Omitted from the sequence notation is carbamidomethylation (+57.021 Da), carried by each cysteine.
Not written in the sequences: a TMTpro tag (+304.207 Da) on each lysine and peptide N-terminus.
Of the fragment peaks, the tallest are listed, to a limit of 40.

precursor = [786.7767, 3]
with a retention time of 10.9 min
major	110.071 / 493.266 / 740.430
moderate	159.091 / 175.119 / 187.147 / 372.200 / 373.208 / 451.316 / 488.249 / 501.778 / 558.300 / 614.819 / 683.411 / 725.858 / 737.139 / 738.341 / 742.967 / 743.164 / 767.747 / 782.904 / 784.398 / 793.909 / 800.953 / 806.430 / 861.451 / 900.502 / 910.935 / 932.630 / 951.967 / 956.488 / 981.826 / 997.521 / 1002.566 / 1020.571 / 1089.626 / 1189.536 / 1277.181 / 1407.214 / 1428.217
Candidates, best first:
1) QDR(cit)TLTIVDTGIGMTK - less likely
2) Q(deam)DRTLTIVDTGIGMTK - less likely
The fragments leave the site open.
Marked peaks (top candidate): 740.430 -> y4, 451.316 -> y1, 501.778 -> b6-H2O++, 1002.566 -> b6-H2O, 800.953 -> b12-H2O++, 1020.571 -> b6, 806.430 -> b4, 683.411 -> y3

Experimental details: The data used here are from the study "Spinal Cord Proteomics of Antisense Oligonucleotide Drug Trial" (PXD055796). The material is from Homo sapiens. Experimental condition: run type: fraction series; material: spinal cord tissue; extract: high-pH reversed-phase peptide fraction; fraction: 86. Cleaved with trypsin. The mass spectrometer used was Orbitrap Astral, with HCD as the fragmentation method.